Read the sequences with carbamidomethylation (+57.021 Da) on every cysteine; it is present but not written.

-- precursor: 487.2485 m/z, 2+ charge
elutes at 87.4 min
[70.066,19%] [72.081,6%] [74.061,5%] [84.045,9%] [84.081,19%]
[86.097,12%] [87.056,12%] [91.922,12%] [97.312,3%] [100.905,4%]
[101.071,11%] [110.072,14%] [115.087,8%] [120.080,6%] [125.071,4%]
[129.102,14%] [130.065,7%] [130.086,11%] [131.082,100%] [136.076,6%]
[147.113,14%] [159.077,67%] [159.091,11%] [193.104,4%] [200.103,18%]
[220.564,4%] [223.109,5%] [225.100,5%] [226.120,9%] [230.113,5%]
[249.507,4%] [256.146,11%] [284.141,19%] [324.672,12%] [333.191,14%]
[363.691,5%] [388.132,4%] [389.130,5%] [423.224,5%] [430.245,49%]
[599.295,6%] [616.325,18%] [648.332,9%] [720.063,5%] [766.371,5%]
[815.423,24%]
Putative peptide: SAAQWPWK, secure
Modifications: none
Formula: C47H64N12O11
Theoretical neutral mass: 972.4818 Da
Mass error: +0.7 ppm
Intensity explained: 71%
Bonds covered: 6 of 7
Source protein: Protein O-glucosyltransferase 1 (POGLUT1, Q8NBL1)
Organism: Homo sapiens
Observed mass: 972.482 Da
Matched peaks:
imm P	70.066
imm Q-NH3	84.045
imm K-NH3	84.081
imm Q	101.071
y1-H2O	129.102
y1-NH3	130.086
a2	131.082
y1	147.113
b2	159.077
imm W	159.091
internal-AQ	200.103
b3	230.113
internal-WP-CO	256.146
internal-WP	284.141
y2	333.191
y3	430.245
y4-NH3	599.295
y4	616.325
y6	815.423

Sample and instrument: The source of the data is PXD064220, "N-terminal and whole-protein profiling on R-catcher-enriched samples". The sample comes from Homo sapiens. The proteins had been digested by trypsin. Setup: Q Exactive, HCD.